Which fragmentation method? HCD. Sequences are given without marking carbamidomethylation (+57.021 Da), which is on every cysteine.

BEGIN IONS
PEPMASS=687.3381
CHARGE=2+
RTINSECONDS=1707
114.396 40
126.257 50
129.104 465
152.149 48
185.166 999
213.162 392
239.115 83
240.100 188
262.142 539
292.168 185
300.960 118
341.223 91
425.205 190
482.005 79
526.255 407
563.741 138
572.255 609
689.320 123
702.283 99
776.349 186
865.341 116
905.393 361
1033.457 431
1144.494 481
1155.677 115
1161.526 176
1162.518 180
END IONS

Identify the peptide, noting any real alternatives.
VIQQESYTYKD
How sure: secure, 99%
Not ruled out: nothing close

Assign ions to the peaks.
a2 185.166, b2 213.162, y2 262.142, int YK 292.168, b3 341.223, y3 425.205, y4 526.255, y9-H2O++ 572.255, y5 689.320, y6 776.349, y7 905.393, y8 1033.457, y9-NH3 1144.494, y9 1161.526

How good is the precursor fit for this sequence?
That is an error of +7.7 ppm, since the calculated m/z is 687.3328.